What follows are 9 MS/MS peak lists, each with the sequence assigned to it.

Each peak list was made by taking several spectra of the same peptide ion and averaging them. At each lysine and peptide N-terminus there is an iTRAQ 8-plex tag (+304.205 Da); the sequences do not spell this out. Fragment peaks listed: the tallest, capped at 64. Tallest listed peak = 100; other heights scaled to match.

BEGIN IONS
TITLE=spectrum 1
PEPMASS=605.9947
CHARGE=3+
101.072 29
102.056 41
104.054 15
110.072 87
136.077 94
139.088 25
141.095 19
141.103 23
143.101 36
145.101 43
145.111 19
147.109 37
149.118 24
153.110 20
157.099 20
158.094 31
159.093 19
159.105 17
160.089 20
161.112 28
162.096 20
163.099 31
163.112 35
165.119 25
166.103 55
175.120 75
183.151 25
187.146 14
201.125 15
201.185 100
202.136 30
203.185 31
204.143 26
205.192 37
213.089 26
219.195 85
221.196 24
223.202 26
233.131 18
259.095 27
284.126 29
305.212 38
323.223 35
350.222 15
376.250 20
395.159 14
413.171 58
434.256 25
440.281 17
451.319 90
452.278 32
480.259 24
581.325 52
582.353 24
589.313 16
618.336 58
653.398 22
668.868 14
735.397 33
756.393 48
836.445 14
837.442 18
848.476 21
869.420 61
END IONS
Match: FEPIRPYEFTGR
Probability correct: 90%
Calculated monoisotopic mass: 1814.9622 Da; Protein: Sulfite reductase [NADPH] hemoprotein beta-component (cysI, P17846); Residues: 331-342
Labelled peaks: 136.077 imm(Y), 175.120 y1, 869.420 y7, 618.336 y10++, 581.325 b2, 102.056 imm(E), 305.212 whole tag, 452.278 b1, 158.094 y1-NH3, 480.259 y4, 668.868 b8++

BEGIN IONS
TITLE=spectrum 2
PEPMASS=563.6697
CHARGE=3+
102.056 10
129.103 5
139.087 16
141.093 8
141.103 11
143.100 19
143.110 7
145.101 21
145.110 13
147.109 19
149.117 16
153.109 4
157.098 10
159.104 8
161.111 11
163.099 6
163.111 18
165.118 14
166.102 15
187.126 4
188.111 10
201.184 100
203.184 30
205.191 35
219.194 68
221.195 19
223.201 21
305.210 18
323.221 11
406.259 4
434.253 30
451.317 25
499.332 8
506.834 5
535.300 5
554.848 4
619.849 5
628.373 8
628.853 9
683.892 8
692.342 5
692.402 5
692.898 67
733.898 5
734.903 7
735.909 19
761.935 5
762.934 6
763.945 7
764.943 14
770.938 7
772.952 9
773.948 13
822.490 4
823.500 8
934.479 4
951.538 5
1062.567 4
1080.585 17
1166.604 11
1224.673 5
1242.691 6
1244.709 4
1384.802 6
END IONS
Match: EEEGGKK
Probability correct: 90%
Calculated monoisotopic mass: 1687.9873 Da; Protein: Transcriptional regulator YqjI (yqjI, P64588); Residues: 117-123
Labelled peaks: 434.253 b1, 451.317 y1, 305.210 whole tag, 102.056 imm(E), 499.332 y4++, 628.373 y6++, 692.342 b3, 535.300 a2, 619.849 b6++, 406.259 a1, 554.848 y5-H2O++

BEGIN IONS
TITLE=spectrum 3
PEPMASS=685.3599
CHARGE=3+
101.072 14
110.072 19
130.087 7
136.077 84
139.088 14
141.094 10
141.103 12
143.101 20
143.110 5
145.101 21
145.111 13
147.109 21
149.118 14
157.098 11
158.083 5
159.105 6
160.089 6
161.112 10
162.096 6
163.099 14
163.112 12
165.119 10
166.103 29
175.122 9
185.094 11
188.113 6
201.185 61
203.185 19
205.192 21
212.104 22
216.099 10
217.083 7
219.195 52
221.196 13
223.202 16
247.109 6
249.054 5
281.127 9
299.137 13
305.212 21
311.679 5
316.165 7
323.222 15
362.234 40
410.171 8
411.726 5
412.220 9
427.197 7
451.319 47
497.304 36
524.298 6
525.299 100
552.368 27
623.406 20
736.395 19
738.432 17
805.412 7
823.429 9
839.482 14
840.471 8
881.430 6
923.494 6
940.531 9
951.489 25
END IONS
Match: GYPNSQYTTDATK
Probability correct: 99%
Calculated monoisotopic mass: 2053.0578 Da; Protein: Outer membrane protein assembly factor BamD (bamD, P0AC02); Residues: 153-165
Labelled peaks: 525.299 b2, 136.077 imm(Y), 451.319 y1, 362.234 b1, 497.304 a2, 552.368 y2, 951.489 b6, 212.104 internal-PN, 305.212 whole tag, 623.406 y3, 736.395 b4, 738.432 y4, 101.072 imm(Q), 839.482 y5, 299.137 internal-PNS, 216.099 internal-SQ, 281.127 internal-PNS-H2O, 823.429 b5, 940.531 y6, 427.197 internal-PNSQ, 217.083 internal-TD, 805.412 b5-H2O, 923.494 y6-NH3, 411.726 y5-NH3++

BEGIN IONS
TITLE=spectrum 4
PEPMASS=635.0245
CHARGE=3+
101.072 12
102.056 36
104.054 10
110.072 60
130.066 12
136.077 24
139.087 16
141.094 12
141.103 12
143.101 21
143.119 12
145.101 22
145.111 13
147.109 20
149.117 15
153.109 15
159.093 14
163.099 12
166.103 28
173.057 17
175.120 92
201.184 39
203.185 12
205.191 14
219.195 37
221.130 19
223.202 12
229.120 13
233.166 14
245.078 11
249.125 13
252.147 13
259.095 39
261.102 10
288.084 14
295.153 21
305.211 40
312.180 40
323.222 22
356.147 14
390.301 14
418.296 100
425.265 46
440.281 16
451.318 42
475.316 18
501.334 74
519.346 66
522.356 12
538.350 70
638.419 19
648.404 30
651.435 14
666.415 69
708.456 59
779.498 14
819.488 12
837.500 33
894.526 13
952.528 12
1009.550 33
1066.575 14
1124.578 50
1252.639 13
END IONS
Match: ITFIDGDEGILLHR
Probability correct: 99%
Calculated monoisotopic mass: 1902.0518 Da; Protein: Citrate synthase (gltA, P0ABH7); Residues: 57-70
Labelled peaks: 418.296 b1, 175.120 y1, 501.334 b2-H2O, 538.350 y4, 666.415 b3, 519.346 b2, 110.072 imm(H), 708.456 y6, 1124.578 y10, 425.265 y3, 312.180 y2, 305.211 whole tag, 102.056 imm(E), 837.500 y7, 1009.550 y9, 648.404 b3-H2O, 295.153 y2-NH3, 638.419 a3, 221.130 internal-TF-CO, 173.057 internal-DG, 390.301 a1, 651.435 y5, 1066.575 b7, 288.084 internal-DGD, 779.498 b4, 249.125 internal-TF, 229.120 internal-ID, 894.526 b5, 1252.639 b9, 952.528 y8, 819.488 y7-H2O, 245.078 internal-DE

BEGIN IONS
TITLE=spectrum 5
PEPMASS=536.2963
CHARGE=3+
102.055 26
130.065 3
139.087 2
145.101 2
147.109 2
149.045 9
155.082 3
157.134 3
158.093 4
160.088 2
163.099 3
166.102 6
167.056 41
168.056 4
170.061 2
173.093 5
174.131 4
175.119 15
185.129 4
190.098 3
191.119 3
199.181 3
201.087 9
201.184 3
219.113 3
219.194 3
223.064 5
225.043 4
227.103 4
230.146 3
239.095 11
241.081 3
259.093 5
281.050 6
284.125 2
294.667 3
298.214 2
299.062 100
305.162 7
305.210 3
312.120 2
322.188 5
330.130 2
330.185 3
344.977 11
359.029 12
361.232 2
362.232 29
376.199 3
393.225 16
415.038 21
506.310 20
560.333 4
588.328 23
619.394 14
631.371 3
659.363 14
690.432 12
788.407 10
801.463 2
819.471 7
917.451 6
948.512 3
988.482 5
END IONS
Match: GPEAEEALIAFR
Probability correct: 99%
Calculated monoisotopic mass: 1605.8669 Da; Protein: PEP-dependent dihydroxyacetone kinase, phosphoryl donor subunit DhaM (dhaM, P37349); Residues: 221-232
Labelled peaks: 362.232 b1, 102.055 imm(E), 588.328 b3, 506.310 y4, 393.225 y3, 175.119 y1, 659.363 b4, 619.394 y5, 690.432 y6, 788.407 b5, 305.162 y2-NH3, 819.471 y7, 917.451 b6, 322.188 y2, 988.482 b7, 158.093 y1-NH3, 560.333 a3, 376.199 y3-NH3, 631.371 a4, 305.210 whole tag, 948.512 y8, 298.214 internal-ALI, 330.130 internal-EAE, 312.120 internal-EAE-H2O, 801.463 y7-H2O

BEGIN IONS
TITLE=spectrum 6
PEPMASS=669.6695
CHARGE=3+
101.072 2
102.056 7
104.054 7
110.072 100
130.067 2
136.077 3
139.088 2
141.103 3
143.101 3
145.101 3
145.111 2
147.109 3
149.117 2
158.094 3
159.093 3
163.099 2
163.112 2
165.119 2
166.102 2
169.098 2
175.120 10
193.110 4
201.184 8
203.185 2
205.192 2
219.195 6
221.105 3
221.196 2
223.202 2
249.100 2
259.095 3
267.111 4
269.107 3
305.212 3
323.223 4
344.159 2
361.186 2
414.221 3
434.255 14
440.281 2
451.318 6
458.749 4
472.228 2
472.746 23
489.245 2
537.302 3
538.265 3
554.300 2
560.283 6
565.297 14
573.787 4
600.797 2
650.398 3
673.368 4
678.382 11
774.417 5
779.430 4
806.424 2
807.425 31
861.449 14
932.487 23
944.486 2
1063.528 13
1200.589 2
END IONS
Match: EMLEHMASTLAQGER
Probability correct: 99%
Calculated monoisotopic mass: 2005.9868 Da; Protein: Integration host factor subunit beta (ihfB, P0A6Y1); Residues: 28-42
Labelled peaks: 110.072 imm(H), 807.425 b4, 472.746 b5++, 932.487 y9, 434.255 b1, 565.297 b2, 861.449 y8, 1063.528 y10, 678.382 b3, 175.120 y1, 104.054 imm(M), 102.056 imm(E), 560.283 y5, 774.417 y7, 673.368 y6, 267.111 internal-EH, 779.430 a4, 573.787 b7++, 538.265 b6++, 269.107 internal-HM, 305.212 whole tag, 158.094 y1-NH3, 537.302 a2, 944.486 b5, 101.072 imm(Q), 249.100 internal-EH-H2O, 489.245 y4, 1200.589 y11, 361.186 y3, 344.159 y3-NH3, 600.797 y11++

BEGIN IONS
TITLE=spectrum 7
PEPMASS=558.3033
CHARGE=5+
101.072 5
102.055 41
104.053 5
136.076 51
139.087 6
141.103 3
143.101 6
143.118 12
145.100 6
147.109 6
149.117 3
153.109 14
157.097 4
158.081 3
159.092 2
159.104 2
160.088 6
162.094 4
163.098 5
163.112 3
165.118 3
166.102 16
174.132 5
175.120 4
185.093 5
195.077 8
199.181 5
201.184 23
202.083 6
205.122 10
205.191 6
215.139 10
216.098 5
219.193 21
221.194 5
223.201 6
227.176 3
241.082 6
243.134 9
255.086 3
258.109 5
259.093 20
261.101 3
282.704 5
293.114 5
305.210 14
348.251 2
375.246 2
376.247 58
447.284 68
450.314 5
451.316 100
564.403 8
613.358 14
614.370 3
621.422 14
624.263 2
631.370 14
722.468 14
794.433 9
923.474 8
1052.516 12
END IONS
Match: AAPSYEELSNSQELLETGIK
Probability correct: 99%
Calculated monoisotopic mass: 2786.4799 Da; Protein: ATP synthase subunit beta (atpD, P0ABB4); Residues: 113-132
Labelled peaks: 451.316 y1, 447.284 b2, 376.247 b1, 136.076 imm(Y), 102.055 imm(E), 259.093 internal-EE, 722.468 y4, 613.358 b4-H2O, 305.210 whole tag, 621.422 y3, 631.370 b4, 1052.516 b7, 215.139 internal-EL-CO, 794.433 b5, 243.134 internal-EL, 564.403 y2, 923.474 b6, 202.083 internal-SN, 241.082 internal-EE-H2O, 101.072 imm(Q), 199.181 internal-LL-CO, 293.114 internal-YE, 185.093 internal-PS, 282.704 y2++, 258.109 internal-QE, 216.098 internal-SQ, 157.097 internal-PS-CO, 227.176 internal-LL, 614.370 b4-H2O 13C, 348.251 a1

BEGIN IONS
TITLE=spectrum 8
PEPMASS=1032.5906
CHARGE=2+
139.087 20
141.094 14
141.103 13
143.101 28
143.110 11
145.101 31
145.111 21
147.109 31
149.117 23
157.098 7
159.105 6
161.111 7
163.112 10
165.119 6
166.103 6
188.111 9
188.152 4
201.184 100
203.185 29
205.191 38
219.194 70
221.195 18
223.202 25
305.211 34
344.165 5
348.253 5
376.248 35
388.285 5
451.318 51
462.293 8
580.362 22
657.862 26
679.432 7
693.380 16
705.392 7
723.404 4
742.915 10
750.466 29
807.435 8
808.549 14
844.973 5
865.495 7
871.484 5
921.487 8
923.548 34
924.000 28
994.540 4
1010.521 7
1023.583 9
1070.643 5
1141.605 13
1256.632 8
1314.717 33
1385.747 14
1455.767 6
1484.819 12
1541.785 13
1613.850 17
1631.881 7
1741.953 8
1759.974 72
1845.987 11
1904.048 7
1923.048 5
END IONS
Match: AKDFEDAVEK
Probability correct: 99%
Calculated monoisotopic mass: 2063.1667 Da; Protein: Bifunctional aldehyde-alcohol dehydrogenase AdhE (adhE, P0A9Q7); Residues: 346-355
Labelled peaks: 451.318 y1, 376.248 b1, 305.211 whole tag, 1314.717 b6, 750.466 y4, 657.862 b6++, 580.362 y2, 1613.850 b9, 693.380 b7++, 808.549 b2, 1385.747 b7, 1141.605 y7, 1484.819 b8, 742.915 b8++, 1023.583 p-H2O++, 1256.632 y8, 807.435 b9++, 865.495 y5, 679.432 y3, 844.973 y9++, 348.253 a1, 1070.643 b4, 994.540 y6

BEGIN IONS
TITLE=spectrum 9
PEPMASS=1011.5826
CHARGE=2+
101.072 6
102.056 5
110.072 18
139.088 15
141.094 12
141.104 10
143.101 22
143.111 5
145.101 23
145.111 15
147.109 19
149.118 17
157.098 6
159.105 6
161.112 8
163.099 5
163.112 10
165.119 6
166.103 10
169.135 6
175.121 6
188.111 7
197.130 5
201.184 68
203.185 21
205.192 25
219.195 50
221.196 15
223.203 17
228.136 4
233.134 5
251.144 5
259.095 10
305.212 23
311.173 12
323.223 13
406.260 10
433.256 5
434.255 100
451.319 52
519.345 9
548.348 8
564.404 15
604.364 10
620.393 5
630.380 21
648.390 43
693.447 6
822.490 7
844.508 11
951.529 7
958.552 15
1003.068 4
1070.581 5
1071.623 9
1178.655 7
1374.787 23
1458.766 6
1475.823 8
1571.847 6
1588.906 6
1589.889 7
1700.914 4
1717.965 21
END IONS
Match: EITPVNIEEELK
Probability correct: 99%
Calculated monoisotopic mass: 2021.1506 Da; Protein: DNA gyrase subunit A (gyrA, P0AES4); Residues: 7-18
Labelled peaks: 434.255 b1, 451.319 y1, 648.390 b3, 305.212 whole tag, 1374.787 y9, 630.380 b3-H2O, 564.404 y2, 958.552 b6, 311.173 internal-PVN, 844.508 b5, 406.260 a1, 519.345 a2, 1071.623 b7, 1475.823 y10, 951.529 y5, 1178.655 y7, 1589.889 y11 13C, 822.490 y4, 693.447 y3, 1588.906 y11, 1458.766 b10, 1571.847 b11, 620.393 a3, 102.056 imm(E), 1003.068 p-NH3++

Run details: Sampled organism(s): Escherichia coli. Fragmented by HCD.